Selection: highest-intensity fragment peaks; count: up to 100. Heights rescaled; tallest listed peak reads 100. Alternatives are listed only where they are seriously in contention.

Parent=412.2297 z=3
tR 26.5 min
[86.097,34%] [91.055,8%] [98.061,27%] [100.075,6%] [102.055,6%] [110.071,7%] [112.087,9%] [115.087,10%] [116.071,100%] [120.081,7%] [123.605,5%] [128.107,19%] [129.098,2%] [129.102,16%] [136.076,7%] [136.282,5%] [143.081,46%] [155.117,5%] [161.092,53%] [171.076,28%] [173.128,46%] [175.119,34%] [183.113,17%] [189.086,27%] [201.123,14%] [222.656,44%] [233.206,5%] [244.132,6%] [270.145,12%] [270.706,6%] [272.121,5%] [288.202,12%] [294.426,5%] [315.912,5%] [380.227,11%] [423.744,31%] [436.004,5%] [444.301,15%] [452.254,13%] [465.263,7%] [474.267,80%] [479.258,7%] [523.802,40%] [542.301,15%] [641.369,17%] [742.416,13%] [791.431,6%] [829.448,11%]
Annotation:
- 175.119: y1
- 288.202: y2
- 444.301: y3
- 222.656: y3(2+)
- 380.227: y6(2+)
- 423.744: y7(2+)
- 474.267: y8(2+)
- 523.802: y9(2+)
- 189.086: b2
- 542.301: y4-17
- 641.369: y5-17
- 742.416: y6-17
- 829.448: y7-17
- 465.263: y8-18(2+)
- 171.076: b2-18
- 270.145: b3-18
- 161.092: a2
- 173.128: int TV-28
- 183.113: int TV-18
- 201.123: int TV
- 86.097: Imm-L/I
- 112.087: Imm-R-17
Candidate peptides:
1. STVTSTVDRLR (near certain, 99%)
PTMs: none
Precursor mass error: -0.4 ppm
Backbone bonds with an ion: 7 of 10
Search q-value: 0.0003
Protein: Collagenase 3 (Mmp13, P23097)
Neutral mass: 1233.667 Da

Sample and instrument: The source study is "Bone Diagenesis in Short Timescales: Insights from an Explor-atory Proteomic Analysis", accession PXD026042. The sample under study is from Rattus rattus. Proteins were subjected to digestion with trypsin. Data were collected on Q Exactive HF.